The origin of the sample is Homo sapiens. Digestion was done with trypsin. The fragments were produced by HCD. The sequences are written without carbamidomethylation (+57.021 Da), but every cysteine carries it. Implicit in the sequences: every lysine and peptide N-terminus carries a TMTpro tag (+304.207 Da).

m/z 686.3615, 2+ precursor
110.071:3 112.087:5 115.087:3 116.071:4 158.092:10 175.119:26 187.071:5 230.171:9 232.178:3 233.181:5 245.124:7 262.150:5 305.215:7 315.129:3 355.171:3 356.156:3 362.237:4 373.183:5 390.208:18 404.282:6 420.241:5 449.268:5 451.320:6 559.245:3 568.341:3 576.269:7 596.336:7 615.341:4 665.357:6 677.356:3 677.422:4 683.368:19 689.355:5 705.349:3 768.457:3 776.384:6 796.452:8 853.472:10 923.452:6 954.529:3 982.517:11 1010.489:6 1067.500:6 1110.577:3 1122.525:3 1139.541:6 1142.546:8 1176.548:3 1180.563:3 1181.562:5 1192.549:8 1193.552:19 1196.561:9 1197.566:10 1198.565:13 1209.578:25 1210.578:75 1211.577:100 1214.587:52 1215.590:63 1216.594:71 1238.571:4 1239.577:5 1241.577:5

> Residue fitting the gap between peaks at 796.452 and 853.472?
The gap is 57.020, which matches glycine (G), residue mass 57.021.

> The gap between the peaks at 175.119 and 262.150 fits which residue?
The gap amounts to 87.031; the matching residue is serine (S) at residue mass 87.032.

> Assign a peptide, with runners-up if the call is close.
GSFSLGEQSR
Probability: 0.99
Could also be: nothing close

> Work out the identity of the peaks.
R-NH3 immonium at 112.087 | y1-NH3 at 158.092 | y1 at 175.119 | y2-NH3 at 245.124 | y2 at 262.150 | cleaved tag at 305.215 | int GEQ at 315.129 | b1 at 362.237 | y3-NH3 at 373.183 | y3 at 390.208 | b2 at 449.268 | y5-NH3 at 559.245 | a3 at 568.341 | y5 at 576.269 | b3 at 596.336 | b4-H2O at 665.357 | parent-H2O++ at 677.356 | b4 at 683.368 | y6 at 689.355 | a5 at 768.457 | y7 at 776.384 | b5 at 796.452 | b6 at 853.472 | y8 at 923.452 | b7 at 982.517 | y9 at 1010.489 | b8 at 1110.577

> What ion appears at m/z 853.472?
The peak at m/z 853.472 is the ion b6, which here means the first 6 residues (GSFSLG), charge 1+.

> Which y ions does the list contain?
y1, y2, y3, y5, y6, y7, y8 and y9.